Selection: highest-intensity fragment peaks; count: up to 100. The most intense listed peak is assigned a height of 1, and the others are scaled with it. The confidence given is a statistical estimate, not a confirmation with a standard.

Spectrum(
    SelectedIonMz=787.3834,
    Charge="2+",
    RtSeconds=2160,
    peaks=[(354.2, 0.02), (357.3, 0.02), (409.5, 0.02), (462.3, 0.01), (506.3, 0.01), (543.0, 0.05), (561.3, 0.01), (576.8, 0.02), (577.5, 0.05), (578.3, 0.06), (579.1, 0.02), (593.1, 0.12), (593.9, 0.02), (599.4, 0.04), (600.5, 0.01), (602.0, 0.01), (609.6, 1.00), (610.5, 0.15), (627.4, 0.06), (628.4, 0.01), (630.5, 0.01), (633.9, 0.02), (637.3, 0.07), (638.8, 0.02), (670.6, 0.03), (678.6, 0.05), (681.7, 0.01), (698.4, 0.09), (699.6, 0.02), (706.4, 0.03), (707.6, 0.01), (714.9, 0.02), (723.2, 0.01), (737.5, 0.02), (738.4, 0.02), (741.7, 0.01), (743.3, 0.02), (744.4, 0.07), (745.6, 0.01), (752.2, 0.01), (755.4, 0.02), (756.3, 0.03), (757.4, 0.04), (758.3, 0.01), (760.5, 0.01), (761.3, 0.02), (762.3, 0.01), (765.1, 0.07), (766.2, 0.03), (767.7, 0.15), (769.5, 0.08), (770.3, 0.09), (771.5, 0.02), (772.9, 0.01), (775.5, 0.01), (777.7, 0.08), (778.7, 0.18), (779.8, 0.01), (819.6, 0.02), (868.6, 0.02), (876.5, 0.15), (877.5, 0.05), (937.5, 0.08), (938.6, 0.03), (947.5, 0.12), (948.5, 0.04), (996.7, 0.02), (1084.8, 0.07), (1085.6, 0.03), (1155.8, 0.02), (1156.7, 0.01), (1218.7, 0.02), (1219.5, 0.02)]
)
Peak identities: y10++ 543.0, y5 578.3, a6 599.4, b6 627.4, b6 13C 628.4, y13++ 678.6, b7 698.4, b7 13C 699.6, y6 706.4, y6 13C 707.6, b8-H2O 737.5, b8 755.4, p-H2O++ 778.7, y8 876.5, y8 13C 877.5, y9 947.5, y9 13C 948.5
Peptide: AFAEAHAGLQNASMR - 0.99
PTMs: none; Theoretical neutral mass: 1572.7467 Da; Precursor error: +3.5 ppm; Explained intensity: 26%; Bond coverage: 7 of 14; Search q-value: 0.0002; Precursor neutral mass: 1572.752 Da

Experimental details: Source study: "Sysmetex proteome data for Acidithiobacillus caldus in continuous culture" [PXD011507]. The material is from Acidithiobacillus caldus. Sample conditions: strain: DSM 8584; genome: GCF_000175575.2; setting: axenic continuous culture, 38 °C; medium: Mackintosh basal salt medium with 5 mM potassium tetrathionate, pH 2.0. Protease used: trypsin. Instrument = LTQ Orbitrap Elite; fragmentation = CID. MS2 resolution: low (0.5 m/z tolerance).